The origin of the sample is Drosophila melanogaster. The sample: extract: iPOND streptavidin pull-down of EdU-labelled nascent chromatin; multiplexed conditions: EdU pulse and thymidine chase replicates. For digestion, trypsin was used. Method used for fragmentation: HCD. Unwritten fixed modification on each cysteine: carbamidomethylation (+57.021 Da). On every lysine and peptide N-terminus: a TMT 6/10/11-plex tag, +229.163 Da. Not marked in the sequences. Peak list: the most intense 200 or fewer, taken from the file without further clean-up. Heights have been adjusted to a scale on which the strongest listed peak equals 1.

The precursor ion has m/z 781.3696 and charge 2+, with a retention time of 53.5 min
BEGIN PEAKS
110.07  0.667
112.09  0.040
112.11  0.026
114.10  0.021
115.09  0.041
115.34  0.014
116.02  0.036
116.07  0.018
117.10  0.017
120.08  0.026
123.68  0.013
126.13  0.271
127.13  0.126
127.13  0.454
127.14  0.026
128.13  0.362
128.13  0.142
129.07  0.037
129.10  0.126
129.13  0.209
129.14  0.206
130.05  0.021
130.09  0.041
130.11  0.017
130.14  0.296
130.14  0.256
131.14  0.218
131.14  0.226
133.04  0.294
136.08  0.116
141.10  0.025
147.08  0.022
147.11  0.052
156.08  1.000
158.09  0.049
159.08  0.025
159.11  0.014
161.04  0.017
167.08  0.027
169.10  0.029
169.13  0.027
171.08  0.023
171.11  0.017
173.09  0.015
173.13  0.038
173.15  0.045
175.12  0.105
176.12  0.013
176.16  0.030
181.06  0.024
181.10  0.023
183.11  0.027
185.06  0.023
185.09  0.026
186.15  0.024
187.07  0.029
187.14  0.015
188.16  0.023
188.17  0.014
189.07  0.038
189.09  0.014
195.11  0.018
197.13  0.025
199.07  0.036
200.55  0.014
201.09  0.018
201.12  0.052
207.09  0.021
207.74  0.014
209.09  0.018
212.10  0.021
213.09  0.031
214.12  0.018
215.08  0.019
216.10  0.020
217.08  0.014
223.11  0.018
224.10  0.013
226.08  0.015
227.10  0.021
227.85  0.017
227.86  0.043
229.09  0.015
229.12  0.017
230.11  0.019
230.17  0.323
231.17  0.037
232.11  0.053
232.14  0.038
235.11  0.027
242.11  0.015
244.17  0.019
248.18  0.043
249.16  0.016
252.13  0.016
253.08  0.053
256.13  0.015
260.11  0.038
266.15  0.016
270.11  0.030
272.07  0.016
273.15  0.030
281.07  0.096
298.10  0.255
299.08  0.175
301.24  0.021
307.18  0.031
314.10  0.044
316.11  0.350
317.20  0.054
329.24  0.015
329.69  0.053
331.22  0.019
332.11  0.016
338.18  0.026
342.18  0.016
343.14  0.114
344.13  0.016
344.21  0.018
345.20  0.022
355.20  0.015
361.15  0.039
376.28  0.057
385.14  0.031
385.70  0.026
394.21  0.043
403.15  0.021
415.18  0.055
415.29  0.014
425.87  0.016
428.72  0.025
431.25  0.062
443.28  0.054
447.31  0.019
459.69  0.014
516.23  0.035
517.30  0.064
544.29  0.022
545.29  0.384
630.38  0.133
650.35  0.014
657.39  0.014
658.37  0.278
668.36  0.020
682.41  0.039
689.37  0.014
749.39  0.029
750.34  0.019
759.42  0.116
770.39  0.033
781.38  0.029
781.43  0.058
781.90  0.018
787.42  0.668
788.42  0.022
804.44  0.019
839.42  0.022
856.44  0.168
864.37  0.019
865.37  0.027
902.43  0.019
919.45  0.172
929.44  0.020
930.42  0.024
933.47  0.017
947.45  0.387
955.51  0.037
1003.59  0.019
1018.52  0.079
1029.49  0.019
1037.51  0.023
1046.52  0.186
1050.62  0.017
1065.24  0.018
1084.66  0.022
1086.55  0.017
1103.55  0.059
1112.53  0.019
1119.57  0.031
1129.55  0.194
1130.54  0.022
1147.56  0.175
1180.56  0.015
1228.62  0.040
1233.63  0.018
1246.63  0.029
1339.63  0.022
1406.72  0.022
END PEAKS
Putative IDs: {"SNNLECVTVCH": "99%"}
Modifications: only the fixed ones
Theoretical neutral mass: 1560.7228 Da
Intensity explained: 70%
Cleavages seen: 10 of 10
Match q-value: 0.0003
Species: Drosophila melanogaster
Measured neutral mass: 1560.725 Da
Order not shown by the fragments: none
Peak identities: 110.07 [immonium H], 126.13 [reporter], 127.13 [reporter], 127.13 [reporter], 127.14 [reporter], 128.13 [reporter], 128.13 [reporter], 129.13 [reporter], 129.14 [reporter], 130.14 [reporter], 130.14 [reporter], 131.14 [reporter], 131.14 [reporter], 133.04 [immonium C(cam)], 156.08 [y1+], 173.13 [internal VT-CO], 183.11 [internal VT-H2O], 201.12 [internal VT], 229.09 [internal NN], 230.17 [cleaved tag], 231.17 [cleaved tag isotope], 232.11 [internal CV-CO], 260.11 [internal CV], 298.10 [y2-H2O+], 316.11 [y2+], 317.20 [b1+], 342.18 [internal NNL], 343.14 [internal CVT-H2O], 361.15 [internal CVT], 415.18 [y3+], 431.25 [b2+], 516.23 [y4+], 517.30 [a3+], 545.29 [b3+], 630.38 [a4+], 658.37 [b4+], 759.42 [a5+], 770.39 [b5-NH3+], 787.42 [b5+], 788.42 [b5+ isotope], 919.45 [a6+], 929.44 [b6-H2O+], 930.42 [b6-NH3+], 947.45 [b6+], 1018.52 [a7+], 1029.49 [b7-NH3+], 1046.52 [b7+], 1119.57 [a8+], 1129.55 [b8-H2O+], 1147.56 [b8+], 1228.62 [b9-H2O+], 1246.63 [b9+]